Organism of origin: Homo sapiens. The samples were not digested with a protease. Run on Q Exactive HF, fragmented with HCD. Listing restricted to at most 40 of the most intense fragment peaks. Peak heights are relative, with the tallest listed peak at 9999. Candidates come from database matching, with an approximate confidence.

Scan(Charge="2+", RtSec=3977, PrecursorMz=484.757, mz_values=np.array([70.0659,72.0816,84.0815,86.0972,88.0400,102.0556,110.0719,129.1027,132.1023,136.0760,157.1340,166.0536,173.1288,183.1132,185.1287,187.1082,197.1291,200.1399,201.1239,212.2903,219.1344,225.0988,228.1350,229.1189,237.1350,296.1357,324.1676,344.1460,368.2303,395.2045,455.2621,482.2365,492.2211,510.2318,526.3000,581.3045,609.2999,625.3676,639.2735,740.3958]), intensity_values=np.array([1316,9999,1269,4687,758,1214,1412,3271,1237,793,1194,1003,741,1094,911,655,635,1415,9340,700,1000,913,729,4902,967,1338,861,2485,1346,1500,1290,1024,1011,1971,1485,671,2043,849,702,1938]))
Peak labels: y1 (132.1023) | y3 (368.2303) | y4 (455.2621) | y4 2+ (228.1350) | y5 (526.3000) | y6 (625.3676) | y7 (740.3958) | b2 (229.1189) | b3 (344.1460) | a2 (201.1239) | internal-SH (225.0988) | internal-HV (237.1350) | internal-ASH (296.1357) | internal-SHV (324.1676) | internal-VASH (395.2045) | immonium V (72.0816) | immonium L/I (86.0972) | immonium D (88.0400) | immonium E (102.0556) | immonium H (110.0719)
Leading candidate: VEDVASHVL 99%
Mods: none
Elemental formula: C42H69N11O15
Calculated monoisotopic mass: 967.4975 Da
Share of listed intensity explained: 68%
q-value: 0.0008
Protein match: Protein MMS22-like (MMS22L, Q6ZRQ5)
Protein positions: 544-552
Measured neutral mass: 967.499 Da
Order taken from the database: V1-E2, H7-V8